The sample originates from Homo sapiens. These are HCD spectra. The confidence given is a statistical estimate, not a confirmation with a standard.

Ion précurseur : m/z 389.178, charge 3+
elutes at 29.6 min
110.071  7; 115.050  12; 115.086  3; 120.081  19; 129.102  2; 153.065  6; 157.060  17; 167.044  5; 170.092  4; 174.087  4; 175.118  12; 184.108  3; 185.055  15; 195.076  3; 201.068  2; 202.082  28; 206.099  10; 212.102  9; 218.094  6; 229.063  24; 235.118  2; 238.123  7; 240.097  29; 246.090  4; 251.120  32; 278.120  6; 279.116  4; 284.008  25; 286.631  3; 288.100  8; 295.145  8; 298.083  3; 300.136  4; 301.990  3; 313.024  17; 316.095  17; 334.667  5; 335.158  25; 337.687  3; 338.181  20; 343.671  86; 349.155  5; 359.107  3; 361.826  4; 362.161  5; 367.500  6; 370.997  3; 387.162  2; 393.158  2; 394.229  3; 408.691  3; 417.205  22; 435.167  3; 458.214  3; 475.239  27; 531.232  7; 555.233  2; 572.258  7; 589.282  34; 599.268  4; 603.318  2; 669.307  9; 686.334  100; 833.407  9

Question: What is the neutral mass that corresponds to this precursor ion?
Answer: Evaluating 3 × (m/z − 1.00728) gives 1164.512 Da.

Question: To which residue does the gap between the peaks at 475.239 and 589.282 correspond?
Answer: Gap 114.043: asparagine (N), residue mass 114.043.

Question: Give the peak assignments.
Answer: 175.118 (y1 +R), 338.181 (y2 +Y), 475.239 (y3 +H), 238.123 (y3++), 589.282 (y4 +N), 295.145 (y4++), 686.334 (y5 +P), 343.671 (y5++), 833.407 (y6 +F), 417.205 (y6++), 202.082 (b2 +SN), 458.214 (y3-NH3), 572.258 (y4-NH3), 286.631 (y4-NH3++), 669.307 (y5-NH3), 335.158 (y5-NH3++), 408.691 (y6-NH3++), 531.232 (y8-NH3++), 185.055 (b2-NH3), 316.095 (b3-NH3), 174.087 (a2), 184.108 (int PN-CO), 212.102 (int PN), 218.094 (int NM-CO), 246.090 (int NM), 251.120 (int MF-CO), 279.116 (int MF), 393.158 (int NMF), 110.071 (imm(H)), 120.081 (imm(F))

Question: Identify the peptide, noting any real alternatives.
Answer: SNMFPNHYR - 99%

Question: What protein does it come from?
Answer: Transcription factor RelB (RELB, Q01201), residues 555 to 563.

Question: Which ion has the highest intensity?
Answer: That peak, m/z 686.334, is y5: the last 5 residues (PNHYR), charge 1+.

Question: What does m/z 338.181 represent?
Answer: The ion y2 gives the peak at m/z 338.181; it corresponds to the last 2 residues (YR), charge 1+.

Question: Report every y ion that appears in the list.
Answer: y1, y2, y3, y4, y5 and y6.